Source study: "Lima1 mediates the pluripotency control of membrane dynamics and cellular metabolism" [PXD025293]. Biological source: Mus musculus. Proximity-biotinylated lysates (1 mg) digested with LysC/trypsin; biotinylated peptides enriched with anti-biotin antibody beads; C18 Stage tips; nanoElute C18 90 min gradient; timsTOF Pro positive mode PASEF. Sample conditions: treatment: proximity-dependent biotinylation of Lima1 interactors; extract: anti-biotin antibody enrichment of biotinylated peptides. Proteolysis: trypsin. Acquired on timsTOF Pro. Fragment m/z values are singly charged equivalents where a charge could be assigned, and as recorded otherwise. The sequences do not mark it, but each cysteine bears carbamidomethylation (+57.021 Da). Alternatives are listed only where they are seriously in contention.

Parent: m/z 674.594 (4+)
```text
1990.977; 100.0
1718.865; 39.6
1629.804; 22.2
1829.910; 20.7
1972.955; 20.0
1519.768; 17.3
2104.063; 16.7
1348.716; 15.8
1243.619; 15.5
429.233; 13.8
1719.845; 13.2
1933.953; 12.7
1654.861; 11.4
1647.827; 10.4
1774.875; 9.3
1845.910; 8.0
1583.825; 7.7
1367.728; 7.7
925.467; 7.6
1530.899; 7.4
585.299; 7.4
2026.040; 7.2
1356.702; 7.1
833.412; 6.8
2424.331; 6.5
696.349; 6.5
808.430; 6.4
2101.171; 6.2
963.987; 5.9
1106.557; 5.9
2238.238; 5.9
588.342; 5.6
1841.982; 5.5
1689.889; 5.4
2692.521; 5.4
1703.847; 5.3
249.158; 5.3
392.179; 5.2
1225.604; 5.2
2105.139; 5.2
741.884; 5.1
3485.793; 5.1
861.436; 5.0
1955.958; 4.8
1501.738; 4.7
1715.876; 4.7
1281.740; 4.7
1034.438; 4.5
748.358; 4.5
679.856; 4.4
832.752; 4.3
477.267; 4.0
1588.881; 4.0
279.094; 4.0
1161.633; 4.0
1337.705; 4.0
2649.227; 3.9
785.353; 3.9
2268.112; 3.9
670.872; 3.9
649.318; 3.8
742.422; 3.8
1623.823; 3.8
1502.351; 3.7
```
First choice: SLLDYIGSQAQYLHTFM(ox)AITHAAK
Posterior probability: 0.90
Mods: oxidation on M17 | Formula: C122H187N31O36S | Theoretical neutral mass: 2694.3476 Da | Backbone bonds with an ion: 10 of 23 | Peptide ends: one end was not made by the enzyme | Stretches of unproven order: S1-D4, S8-Q9, T15-K24
Fragment ions:
mz,ion
1106.557,y(10)
1243.619,y(11)
1356.702,y(12)
1519.768,y(13)
1647.827,y(14)
1718.865,y(15)
1933.953,y(17)
1990.977,y(18)
2104.063,y(19)
429.233,b(4)
1225.604,y(11)-H2O
1583.825,y(14)-CH4SO
1629.804,y(14)-H2O
1654.861,y(15)-CH4SO
1829.910,y(16)-NH3
1972.955,y(18)-H2O
279.094,internal-DY
392.179,internal-LDY